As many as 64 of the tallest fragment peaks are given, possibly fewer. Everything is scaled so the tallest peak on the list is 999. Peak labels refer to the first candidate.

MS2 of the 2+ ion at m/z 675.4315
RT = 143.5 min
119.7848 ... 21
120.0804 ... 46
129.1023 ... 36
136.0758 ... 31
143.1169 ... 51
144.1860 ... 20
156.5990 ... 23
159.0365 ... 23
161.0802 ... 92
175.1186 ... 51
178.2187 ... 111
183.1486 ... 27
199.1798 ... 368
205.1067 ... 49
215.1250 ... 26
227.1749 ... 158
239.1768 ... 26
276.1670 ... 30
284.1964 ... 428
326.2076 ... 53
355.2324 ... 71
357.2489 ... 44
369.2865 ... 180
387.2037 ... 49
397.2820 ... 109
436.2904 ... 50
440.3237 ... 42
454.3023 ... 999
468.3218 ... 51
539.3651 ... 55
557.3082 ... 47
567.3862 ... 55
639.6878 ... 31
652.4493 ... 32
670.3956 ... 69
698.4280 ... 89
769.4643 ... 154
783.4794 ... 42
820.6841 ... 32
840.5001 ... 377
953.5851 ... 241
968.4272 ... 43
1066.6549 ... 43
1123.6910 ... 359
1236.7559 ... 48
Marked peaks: 129.1023 [y1-H2O] | 199.1798 [a2] | 227.1749 [b2] | 284.1964 [b3] | 355.2324 [internal GLLA] | 357.2489 [y3] | 369.2865 [a4] | 387.2037 [internal LAAM] | 397.2820 [b4] | 436.2904 [y4-H2O] | 454.3023 [y4] | 567.3862 [y5] | 698.4280 [y6] | 769.4643 [y7] | 783.4794 [b8] | 840.5001 [y8] | 953.5851 [y9] | 1123.6910 [y11]
Possible identities:
* ILGLLAAMLPPLK | 0.99
Modified residues: none
Chemical formula: C65H116N14O14S
Matched intensity: 76%
Cleavages seen: 9 of 12
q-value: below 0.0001
Measured neutral mass: 1348.848 Da

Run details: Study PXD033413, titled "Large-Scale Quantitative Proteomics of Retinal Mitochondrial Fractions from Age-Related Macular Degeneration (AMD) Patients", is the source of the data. The biological material was derived from Homo sapiens. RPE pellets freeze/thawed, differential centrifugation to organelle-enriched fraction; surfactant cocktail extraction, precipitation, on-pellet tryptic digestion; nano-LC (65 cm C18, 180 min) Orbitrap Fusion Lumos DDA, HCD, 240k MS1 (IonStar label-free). Sample details: material: retinal pigment epithelium, organelle-enriched fraction; clinical group: no AMD (Minnesota Grading System stage 1). Cleaved with trypsin. The experiment used Orbitrap Fusion Lumos as its mass spectrometer.